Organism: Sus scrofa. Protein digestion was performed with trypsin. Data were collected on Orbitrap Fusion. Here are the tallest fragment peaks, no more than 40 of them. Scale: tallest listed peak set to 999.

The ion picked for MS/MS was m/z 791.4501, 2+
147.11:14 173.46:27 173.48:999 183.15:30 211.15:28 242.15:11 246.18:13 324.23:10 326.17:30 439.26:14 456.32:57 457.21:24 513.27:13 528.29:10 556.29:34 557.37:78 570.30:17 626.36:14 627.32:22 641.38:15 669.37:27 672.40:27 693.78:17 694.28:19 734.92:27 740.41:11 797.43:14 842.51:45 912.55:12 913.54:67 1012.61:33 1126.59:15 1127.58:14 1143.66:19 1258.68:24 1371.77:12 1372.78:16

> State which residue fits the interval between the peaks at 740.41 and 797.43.
With a residue mass of 57.02, glycine (G) matches the gap of 57.02.

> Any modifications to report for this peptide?
Yes. On the peptide: deamidation on N10.

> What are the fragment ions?
147.11: y1 +K, 246.18: y2 +V, 456.32: y4 +PL, 557.37: y5 +T, 672.40: y6 +N[+0.9840], 842.51: y8 +GL, 913.54: y9 +A, 1012.61: y10 +V, 1143.66: y11 +M, 1258.68: y12 +D, 1371.77: y13 +L, 734.92: y14^2 +P, 211.15: b2 +IP, 324.23: b3 +L, 439.26: b4 +D, 570.30: b5 +M, 669.37: b6 +V, 740.41: b7 +A, 797.43: b8 +G, 1126.59: b11 +LN[+0.9840]T, 183.15: a2, 641.38: a6, 242.15: internal-AGL, 326.17: internal-PLD, 457.21: internal-PLDM, 556.29: internal-PLDMV, 627.32: internal-PLDMVA, 1372.78: y13 M+1

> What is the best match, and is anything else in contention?
#1 IPLDMVAGLN[+0.9840]TPLVK [99%]

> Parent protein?
BPI fold containing family B member 1 (BPIFB1, A0A8D1KXC5), residues 109 to 123.

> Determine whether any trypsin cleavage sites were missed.
No.